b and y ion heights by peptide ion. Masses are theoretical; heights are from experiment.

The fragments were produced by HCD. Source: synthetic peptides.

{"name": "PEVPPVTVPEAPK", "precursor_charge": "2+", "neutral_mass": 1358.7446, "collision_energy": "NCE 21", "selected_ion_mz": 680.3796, "mz": [227.103,244.166,315.203,326.171,423.224,517.798,541.298,567.332,619.345,640.366,720.393,741.414,819.461,937.535,1034.588,1116.594,1133.656], "RelativeIntensity": [210,20,20,529,30,999,80,130,20,10,10,30,60,100,689,20,70], "assignment": ["b2","y2","y3","b3","b4","y10 2+","y5","y11 2+","b6","y6","b7","y7","b8","y9","y10","b11","y11"]}

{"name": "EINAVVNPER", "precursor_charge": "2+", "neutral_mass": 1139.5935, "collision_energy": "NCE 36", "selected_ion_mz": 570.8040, "mz": [175.119,243.134,357.177,401.214,428.214,515.257,527.282,614.326,713.394,784.431,898.474], "RelativeIntensity": [210,100,140,290,70,350,10,999,539,290,549], "assignment": ["y1","b2","b3","y3","b4","y4","b5","y5","y6","y7","y8"]}

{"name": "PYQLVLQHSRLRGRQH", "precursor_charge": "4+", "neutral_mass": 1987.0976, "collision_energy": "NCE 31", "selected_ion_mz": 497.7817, "mz": [156.077,261.123,389.182,425.569,461.776,463.264,496.287,502.266,505.292,533.982,573.821,576.668,601.334,631.022,637.850,694.393,714.419,743.927,800.469,864.498], "RelativeIntensity": [500,210,120,20,10,70,180,30,50,350,50,849,10,999,60,100,30,120,120,20], "assignment": ["y1","b2","b3","y10 3+","y7 2+","y11 3+","y12 3+","b4","y8 2+","y13 3+","y9 2+","y14 3+","b5","y15 3+","y10 2+","y11 2+","b6","y12 2+","y13 2+","y14 2+"]}

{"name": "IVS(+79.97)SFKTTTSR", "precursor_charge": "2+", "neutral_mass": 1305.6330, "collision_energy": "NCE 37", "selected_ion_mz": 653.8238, "mz": [175.119,213.160,262.151,347.198,363.199,380.158,420.732,464.246,472.728,565.294,693.389,840.457,927.489,1094.488], "RelativeIntensity": [150,100,50,90,90,20,40,310,10,999,689,360,240,10], "assignment": ["y1","b2","y2","y6 2+","y3","b3","y7 2+","y4","b8 2+","y5","y6","y7","y8","y9"]}

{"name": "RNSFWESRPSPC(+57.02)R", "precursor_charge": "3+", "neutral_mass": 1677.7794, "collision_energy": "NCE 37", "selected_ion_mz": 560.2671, "mz": [175.119,271.151,308.647,358.183,430.214,432.202,505.252,519.234,532.257,587.775,616.287,624.299,661.309,691.331,704.825,752.841,761.846,820.374,907.406], "RelativeIntensity": [305,28,83,55,999,111,222,83,194,55,860,222,55,194,111,111,361,361,83], "assignment": ["y1","b2","y5 2+","b3","y7 2+","y3","b4","y4","b8 2+","y9 2+","y5","b10 2+","y10 2+","b5","y11 2+","b12 2+","y12 2+","b6","b7"]}

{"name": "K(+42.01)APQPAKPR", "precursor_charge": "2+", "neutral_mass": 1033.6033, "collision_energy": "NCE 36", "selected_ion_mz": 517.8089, "mz": [175.119,242.150,272.172,284.682,397.238,432.756,568.357,696.415,793.468,864.505], "RelativeIntensity": [30,230,100,100,240,30,999,40,719,40], "assignment": ["y1","b2","y2","y5 2+","y7 2+","y8 2+","y5","y6","y7","y8"]}

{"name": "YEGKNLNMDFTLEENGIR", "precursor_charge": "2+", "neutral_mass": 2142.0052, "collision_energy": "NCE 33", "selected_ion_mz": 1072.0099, "mz": [175.119,293.113,350.135,459.267,588.310,592.273,705.357,717.353,830.437,897.446,925.957,931.484,990.478,1078.553,1193.580,1324.620,1438.663,1551.747,1665.790], "RelativeIntensity": [240,250,110,300,380,410,260,470,260,100,430,569,70,999,829,699,659,490,370], "assignment": ["y1","b2","b3","y4","y5","b5","b6","y6","y7","y15 2+","y16 2+","y8","y17 2+","y9","y10","y11","y12","y13","y14"]}